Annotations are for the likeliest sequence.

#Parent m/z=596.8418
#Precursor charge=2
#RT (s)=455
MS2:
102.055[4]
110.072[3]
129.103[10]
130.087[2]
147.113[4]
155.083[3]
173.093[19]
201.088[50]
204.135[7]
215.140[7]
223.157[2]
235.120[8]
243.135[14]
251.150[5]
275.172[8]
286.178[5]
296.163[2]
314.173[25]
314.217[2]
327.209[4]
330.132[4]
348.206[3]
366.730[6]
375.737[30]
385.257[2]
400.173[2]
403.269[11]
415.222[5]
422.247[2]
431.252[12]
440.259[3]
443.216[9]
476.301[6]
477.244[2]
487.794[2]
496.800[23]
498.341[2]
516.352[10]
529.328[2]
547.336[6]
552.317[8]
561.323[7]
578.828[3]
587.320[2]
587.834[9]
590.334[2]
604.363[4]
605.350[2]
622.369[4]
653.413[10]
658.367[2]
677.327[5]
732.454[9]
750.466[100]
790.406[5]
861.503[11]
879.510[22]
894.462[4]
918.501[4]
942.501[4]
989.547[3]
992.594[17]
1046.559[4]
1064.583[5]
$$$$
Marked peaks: 147.113 is y1, 204.135 is y2, 275.172 is y3, 403.269 is y4, 516.352 is y5, 653.413 is y6, 327.209 is y6++, 750.466 is y7, 375.737 is y7++, 879.510 is y8, 440.259 is y8++, 992.594 is y9, 496.800 is y9++, 561.323 is y10++, 201.088 is b2, 314.173 is b3, 443.216 is b4, 677.327 is b6, 790.406 is b7, 918.501 is b8, 989.547 is b9, 1046.559 is b10, 129.103 is y1-H2O, 130.087 is y1-NH3, 385.257 is y4-H2O, 861.503 is y8-H2O, 431.252 is y8-H2O++, 487.794 is y9-H2O++, 552.317 is y10-H2O++, 296.163 is b3-H2O, 173.093 is a2, 286.178 is a3, 415.222 is a4, 587.834 is p-H2O++, 215.140 is int. EI-CO, 223.157 is int. HL-CO, 235.120 is int. PH, 243.135 is int. EI, 251.150 is int. HL, 348.206 is int. PHL, 476.301 is int. PHLK, 547.336 is int. PHLKA, 604.363 is int. PHLKAG, 102.055 is immonium E, 110.072 is immonium H
Likeliest peptide: AEIEPHLKAGK
Confidence in the match: 99%
Formula: C53H89N15O16 | Calculated monoisotopic mass: 1191.6612 Da | Precursor error: +6.6 ppm | Share of listed intensity explained: 90% | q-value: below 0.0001 | Protein match: Ketol-acid reductoisomerase (NADP(+)) (ilvC, A0A8S0XBV1) | Residues: 92-102 | Organism: Acididesulfobacillus acetoxydans | Observed mass: 1191.669 Da

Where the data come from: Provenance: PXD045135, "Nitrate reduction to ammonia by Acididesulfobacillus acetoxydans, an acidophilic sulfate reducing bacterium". The sample was prepared from Acididesulfobacillus acetoxydans. The sample: strain: DSM 29876; material: cells; medium: anoxic basal medium with glycerol and yeast extract; time: mid-exponential phase; treatment: nitrate as electron acceptor (20 mM nitrate). Proteins were proteolysed with trypsin. The mass spectrometer used was Orbitrap Exploris 480, with HCD as the fragmentation method.